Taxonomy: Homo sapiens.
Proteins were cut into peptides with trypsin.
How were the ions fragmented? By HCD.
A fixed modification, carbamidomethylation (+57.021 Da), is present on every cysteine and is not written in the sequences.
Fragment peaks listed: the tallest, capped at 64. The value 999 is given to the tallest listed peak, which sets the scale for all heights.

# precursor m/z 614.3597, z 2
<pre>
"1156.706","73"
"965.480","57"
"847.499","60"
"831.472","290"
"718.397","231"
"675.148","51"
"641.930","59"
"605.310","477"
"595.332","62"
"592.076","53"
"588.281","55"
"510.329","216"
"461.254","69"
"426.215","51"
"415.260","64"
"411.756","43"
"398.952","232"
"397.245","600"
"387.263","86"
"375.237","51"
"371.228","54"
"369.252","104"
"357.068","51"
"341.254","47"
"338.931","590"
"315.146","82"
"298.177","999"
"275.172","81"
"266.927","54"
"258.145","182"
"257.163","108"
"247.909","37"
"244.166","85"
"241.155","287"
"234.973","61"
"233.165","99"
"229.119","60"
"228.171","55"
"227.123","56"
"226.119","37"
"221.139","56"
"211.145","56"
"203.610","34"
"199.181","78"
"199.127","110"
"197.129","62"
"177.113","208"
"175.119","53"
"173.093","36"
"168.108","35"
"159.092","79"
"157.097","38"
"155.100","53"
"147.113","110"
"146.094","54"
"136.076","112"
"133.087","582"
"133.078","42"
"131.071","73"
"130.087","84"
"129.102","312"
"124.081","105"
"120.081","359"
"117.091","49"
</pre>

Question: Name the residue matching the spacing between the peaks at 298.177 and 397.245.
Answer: Gap: 99.068 | Match: valine (V) | Residue mass: 99.068

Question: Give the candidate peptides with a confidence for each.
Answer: [Acetyl]-VVGVLLGSWQK, confident

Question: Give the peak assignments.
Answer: 129.102 y1-H2O | 130.087 y1-NH3 | 147.113 y1 | 157.097 int(VG) | 159.092 imm W | 241.155 b2 | 257.163 y2-H2O | 258.145 y2-NH3 | 275.172 y2 | 298.177 b3 | 315.146 int(WQ) | 369.252 a4 | 371.228 int(LLGS) | 397.245 b4 | 461.254 y3 | 510.329 b5 | 588.281 y5-NH3 | 605.310 y5 | 718.397 y6 | 831.472 y7